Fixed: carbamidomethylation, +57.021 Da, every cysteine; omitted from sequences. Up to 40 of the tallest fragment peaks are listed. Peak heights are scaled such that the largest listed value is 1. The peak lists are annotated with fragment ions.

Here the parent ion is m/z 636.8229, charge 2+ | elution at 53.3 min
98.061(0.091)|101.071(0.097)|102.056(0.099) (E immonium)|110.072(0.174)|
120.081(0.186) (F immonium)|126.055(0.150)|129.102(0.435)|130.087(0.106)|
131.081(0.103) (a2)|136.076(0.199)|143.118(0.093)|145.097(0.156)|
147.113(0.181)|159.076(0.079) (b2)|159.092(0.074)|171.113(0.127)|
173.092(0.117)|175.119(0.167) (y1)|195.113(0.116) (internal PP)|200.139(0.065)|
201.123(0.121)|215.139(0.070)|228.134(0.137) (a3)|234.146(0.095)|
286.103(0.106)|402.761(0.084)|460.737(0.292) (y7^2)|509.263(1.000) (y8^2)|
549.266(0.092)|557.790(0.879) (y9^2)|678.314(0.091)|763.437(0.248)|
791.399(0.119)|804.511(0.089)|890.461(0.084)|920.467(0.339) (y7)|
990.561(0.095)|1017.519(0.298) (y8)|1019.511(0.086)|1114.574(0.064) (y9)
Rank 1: SAPPPCEIFVR - 90%
Calculated mass: 1271.6332 Da; Explained intensity: 52%; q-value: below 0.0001; Neutral mass: 1271.631 Da; Order not shown by the fragments: S1-A2, P5-V10

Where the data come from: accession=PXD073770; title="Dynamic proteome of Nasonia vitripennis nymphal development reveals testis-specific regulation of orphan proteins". Biological source: Nasonia vitripennis. Digestion enzyme: trypsin. MS instrument: Q Exactive HF.